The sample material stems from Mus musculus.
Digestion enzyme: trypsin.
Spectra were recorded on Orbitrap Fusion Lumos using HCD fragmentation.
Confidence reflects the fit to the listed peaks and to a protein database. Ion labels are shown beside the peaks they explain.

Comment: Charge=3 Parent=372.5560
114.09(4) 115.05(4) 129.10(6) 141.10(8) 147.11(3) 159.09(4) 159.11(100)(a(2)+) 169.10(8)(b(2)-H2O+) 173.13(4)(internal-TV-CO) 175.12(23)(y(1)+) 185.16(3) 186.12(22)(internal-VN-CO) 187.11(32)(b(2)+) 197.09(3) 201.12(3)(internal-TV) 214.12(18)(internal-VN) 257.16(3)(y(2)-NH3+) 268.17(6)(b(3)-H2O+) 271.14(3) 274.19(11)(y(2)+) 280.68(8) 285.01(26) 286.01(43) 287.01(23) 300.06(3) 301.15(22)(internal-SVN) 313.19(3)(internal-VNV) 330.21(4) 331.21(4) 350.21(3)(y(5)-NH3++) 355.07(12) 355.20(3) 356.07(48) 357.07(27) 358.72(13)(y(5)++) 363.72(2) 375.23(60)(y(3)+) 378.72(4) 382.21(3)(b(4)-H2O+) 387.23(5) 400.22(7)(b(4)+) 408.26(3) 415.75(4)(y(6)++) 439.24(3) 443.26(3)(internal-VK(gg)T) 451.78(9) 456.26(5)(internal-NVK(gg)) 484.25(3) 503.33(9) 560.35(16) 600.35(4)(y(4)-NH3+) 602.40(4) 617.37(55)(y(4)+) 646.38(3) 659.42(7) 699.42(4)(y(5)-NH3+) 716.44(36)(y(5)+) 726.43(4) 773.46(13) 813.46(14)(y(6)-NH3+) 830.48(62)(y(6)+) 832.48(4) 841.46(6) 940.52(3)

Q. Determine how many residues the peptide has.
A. Its length is 9 residues.

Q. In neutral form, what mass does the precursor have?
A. The expression (m/z − 1.00728) × 3 evaluates to 1114.646 Da.

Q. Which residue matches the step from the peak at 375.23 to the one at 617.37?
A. Observed 242.14, residue mass 242.14, matched to lysine (K) with a diglycine remnant of ubiquitin.

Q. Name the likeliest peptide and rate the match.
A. VSVNVK(gg)TVR
How sure: near certain

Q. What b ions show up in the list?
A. b2 and b4.

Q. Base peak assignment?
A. That's a(2)+ at m/z 159.11, in other words the first 2 residues (VS), charge 1+, minus CO.

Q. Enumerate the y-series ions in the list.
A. y1, y2, y3, y4, y5 and y6.

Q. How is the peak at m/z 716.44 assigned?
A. The ion y(5)+ accounts for m/z 716.44: the last 5 residues (VKTVR), charge 1+.